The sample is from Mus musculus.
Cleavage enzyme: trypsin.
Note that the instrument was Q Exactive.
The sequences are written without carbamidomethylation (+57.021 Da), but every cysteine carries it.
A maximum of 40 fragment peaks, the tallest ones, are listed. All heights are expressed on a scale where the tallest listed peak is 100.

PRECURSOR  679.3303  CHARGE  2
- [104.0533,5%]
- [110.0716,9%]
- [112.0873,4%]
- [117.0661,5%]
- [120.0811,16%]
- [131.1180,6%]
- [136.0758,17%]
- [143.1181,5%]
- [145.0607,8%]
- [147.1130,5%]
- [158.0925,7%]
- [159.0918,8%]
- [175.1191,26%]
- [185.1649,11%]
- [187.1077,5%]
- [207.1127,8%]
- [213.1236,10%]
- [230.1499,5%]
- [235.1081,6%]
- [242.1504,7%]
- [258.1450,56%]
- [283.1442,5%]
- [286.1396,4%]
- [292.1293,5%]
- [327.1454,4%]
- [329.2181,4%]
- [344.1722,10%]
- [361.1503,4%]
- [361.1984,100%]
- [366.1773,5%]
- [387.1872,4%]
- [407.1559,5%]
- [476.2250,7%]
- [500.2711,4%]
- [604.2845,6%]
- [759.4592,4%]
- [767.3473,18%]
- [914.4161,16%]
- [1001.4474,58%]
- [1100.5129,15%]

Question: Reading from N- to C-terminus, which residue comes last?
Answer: R, arginine.

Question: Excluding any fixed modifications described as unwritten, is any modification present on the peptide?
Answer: No modifications to list.

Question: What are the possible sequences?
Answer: SGLVSFYQDWR (almost certain)

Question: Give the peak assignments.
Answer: 175.1191 -> y1 +R | 361.1984 -> y2 +W | 476.2250 -> y3 +D | 604.2845 -> y4 +Q | 767.3473 -> y5 +Y | 914.4161 -> y6 +F | 1001.4474 -> y7 +S | 1100.5129 -> y8 +V | 145.0607 -> b2 +SG | 258.1450 -> b3 +L | 158.0925 -> y1-17 | 344.1722 -> y2-17 | 117.0661 -> a2 | 230.1499 -> a3 | 187.1077 -> int(VS) | 207.1127 -> int(SF-28) | 235.1081 -> int(SF) | 292.1293 -> int(YQ) | 407.1559 -> int(YQD) | 112.0873 -> R-17 immonium | 120.0811 -> F immonium | 136.0758 -> Y immonium | 159.0918 -> W immonium